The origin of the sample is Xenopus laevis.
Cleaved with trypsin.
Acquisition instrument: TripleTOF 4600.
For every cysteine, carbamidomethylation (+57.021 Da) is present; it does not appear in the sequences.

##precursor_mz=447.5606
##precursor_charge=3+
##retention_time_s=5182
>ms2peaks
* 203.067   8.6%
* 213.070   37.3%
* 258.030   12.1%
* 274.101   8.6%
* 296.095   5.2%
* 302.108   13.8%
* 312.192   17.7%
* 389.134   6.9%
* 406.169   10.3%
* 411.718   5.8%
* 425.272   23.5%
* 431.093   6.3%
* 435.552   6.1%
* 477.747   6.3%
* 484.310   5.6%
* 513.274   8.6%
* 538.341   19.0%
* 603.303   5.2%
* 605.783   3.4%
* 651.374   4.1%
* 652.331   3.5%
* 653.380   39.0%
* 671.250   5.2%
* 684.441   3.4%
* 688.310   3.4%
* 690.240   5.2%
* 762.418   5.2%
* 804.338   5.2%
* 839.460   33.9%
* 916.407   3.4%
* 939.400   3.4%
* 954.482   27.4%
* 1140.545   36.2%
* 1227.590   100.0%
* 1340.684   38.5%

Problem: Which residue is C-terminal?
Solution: The residue is arginine (R).

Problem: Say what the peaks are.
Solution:
- 203.07: internal-SD
- 389.13: internal-SDAD
- 411.72: y6-NH3++
- 425.27: y3
- 477.75: y7++
- 513.27: y8++
- 538.34: y4
- 605.78: y10-NH3++
- 653.38: y5
- 688.31: b6
- 839.46: y6
- 916.41: b8
- 954.48: y7
- 1140.55: y9
- 1227.59: y10

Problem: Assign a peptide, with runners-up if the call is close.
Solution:
* ISDADWDIIHR (prob. 0.99)

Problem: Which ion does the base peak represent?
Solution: m/z 1227.590 is due to y10, that is, the last 10 residues (SDADWDIIHR), charge 1+.

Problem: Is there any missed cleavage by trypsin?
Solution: Count: 0.

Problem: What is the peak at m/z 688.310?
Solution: The peak at m/z 688.310 is assigned to b6, which represents the first 6 residues (ISDADW), charge 1+.

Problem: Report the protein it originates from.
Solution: Peroxisomal multifunctional enzyme type 2 (hsd17b4.L, Q6GMC3), residues 112 to 122 (not unique: other genes encoding it, 1).